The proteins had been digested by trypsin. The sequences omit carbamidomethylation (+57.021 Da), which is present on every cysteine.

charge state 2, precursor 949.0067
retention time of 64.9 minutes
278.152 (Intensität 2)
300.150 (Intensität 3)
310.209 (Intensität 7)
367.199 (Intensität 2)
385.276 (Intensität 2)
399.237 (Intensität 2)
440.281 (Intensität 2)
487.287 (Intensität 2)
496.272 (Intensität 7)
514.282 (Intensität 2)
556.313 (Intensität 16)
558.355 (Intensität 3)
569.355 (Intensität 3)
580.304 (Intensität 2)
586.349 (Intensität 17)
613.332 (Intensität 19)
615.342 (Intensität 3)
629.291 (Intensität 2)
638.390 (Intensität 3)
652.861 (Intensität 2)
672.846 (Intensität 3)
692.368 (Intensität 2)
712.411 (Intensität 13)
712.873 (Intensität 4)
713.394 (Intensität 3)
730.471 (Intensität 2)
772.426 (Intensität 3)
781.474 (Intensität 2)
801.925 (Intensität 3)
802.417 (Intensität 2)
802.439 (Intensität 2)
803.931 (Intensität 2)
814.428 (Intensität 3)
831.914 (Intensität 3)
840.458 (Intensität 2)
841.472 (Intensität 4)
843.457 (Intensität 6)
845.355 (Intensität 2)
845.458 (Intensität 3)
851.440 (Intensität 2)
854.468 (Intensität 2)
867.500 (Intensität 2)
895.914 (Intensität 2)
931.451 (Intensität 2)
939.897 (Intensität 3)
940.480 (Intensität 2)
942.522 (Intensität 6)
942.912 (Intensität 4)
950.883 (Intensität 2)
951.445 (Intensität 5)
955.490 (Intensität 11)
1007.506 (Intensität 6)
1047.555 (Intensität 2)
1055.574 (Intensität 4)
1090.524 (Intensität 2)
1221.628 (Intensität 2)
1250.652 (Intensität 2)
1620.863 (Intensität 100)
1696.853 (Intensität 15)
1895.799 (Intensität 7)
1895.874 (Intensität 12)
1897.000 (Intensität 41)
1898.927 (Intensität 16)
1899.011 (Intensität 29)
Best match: YIPVLGEAVDQVGGPQVR
Est. probability: 99%
Precursor error: -6.1 ppm | Bonds covered: 10 of 17 | Measured neutral mass: 1895.999 Da | Stretches of unproven order: Y1-I2, P3-V4, G6-E7, G14-R18
Explained peaks:
- 556.313: y5
- 613.332: y6
- 712.411: y7
- 840.458: y8
- 955.490: y9
- 712.873: y14++
- 1620.863: y16
- 586.349: b5
- 772.426: b7
- 843.457: b8
- 942.522: b9
- 801.925: y16-H2O++
- 802.417: y16-NH3++
- 940.480: prec-NH3++
- 1897.000: prec
- 310.209: int. IPV
- 496.272: int. PVLGE